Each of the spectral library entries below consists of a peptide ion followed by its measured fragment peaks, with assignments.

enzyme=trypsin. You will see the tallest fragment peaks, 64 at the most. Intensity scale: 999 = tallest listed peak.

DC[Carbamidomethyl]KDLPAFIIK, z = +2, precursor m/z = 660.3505
200.1438 (15)
232.1338 (40)
249.1481 (14)
255.0778 (32)
261.1899 (14)
268.1602 (13)
290.1648 (18)
302.1285 (13)
314.6966 (18)
317.1647 (22)
333.1096 (14)
355.1581 (17)
362.2008 (13)
367.1591 (19)
368.1535 (15)
404.1548 (21) [b3]
406.7049 (16)
425.7058 (14)
429.1909 (21)
429.2393 (20)
474.2169 (23) [b8++]
480.2539 (13)
514.3032 (14) [y9-NH3++]
517.2380 (28) [internal C[Carbamidomethyl]KDL]
519.1814 (81) [b4]
522.8220 (69) [y9++]
541.7947 (22)
541.8095 (13)
544.2745 (18)
556.2537 (20)
564.2227 (14)
585.7850 (17)
599.2286 (19)
604.2774 (19)
605.2961 (15)
627.4085 (20)
628.8340 (15)
632.2606 (61) [b5]
632.3209 (15)
642.8243 (29)
646.3442 (68)
651.3758 (14)
652.8492 (17)
654.2960 (20)
657.3619 (25)
688.4388 (87) [y6]
708.6501 (13)
777.4066 (24)
793.4188 (27)
801.5058 (25) [y7]
802.5295 (44)
844.9308 (21)
853.4329 (17)
894.4659 (49)
901.4694 (16)
916.5438 (22) [y8]
917.5555 (26)
948.4266 (16)
1020.5203 (16)
1094.5319 (14)
1138.5247 (15)
1204.6685 (214) [y10]
1301.6748 (118)
1319.6903 (999) [p]
Assignment confidence: very high

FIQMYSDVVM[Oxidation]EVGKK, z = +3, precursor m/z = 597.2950
233.1590 (160) [a2]
242.1423 (31)
260.1023 (30) [internal QM]
261.1542 (66) [b2]
278.1810 (20)
282.2168 (21)
332.2256 (62) [y3]
351.1842 (23)
366.1252 (57) [internal YSD]
381.1678 (20)
387.7316 (40)
389.2184 (114) [b3]
390.2140 (75)
395.1993 (20)
403.7278 (21) [y7++]
405.1464 (20)
406.1434 (27)
423.1684 (19) [internal QMY]
475.2059 (20)
490.7493 (19)
491.2607 (21)
493.2580 (40)
508.7643 (22)
509.9233 (22)
510.9142 (60)
511.2665 (20)
520.2548 (34) [b4]
522.2820 (24)
554.2851 (116) [y10++]
559.7772 (25)
560.3340 (85) [y5]
562.5935 (21)
580.2505 (19)
588.3083 (33)
590.1847 (31)
594.0547 (22)
608.1948 (19)
616.3461 (26)
625.2217 (38)
629.8281 (20)
643.3780 (44)
660.3649 (34)
661.3594 (24)
667.2819 (21)
683.3153 (19) [b5]
690.3516 (33) [y6-NH3]
707.3708 (235) [y6]
724.2936 (24)
725.2879 (22)
742.4390 (47) [y7-CH4SO]
757.4315 (21)
770.3386 (21) [b6]
790.4095 (33)
806.4409 (153) [y7]
906.5118 (31)
1270.6240 (250) [y11]
1401.6636 (389) [y12]
1447.7061 (93)
1465.7198 (103) [y13-CH4SO]
1511.7048 (789) [y13-H2O]
1529.7294 (999) [y13]
1642.8055 (171) [y14]
1772.8527 (71)
1789.8698 (250) [p]
Assignment confidence: very high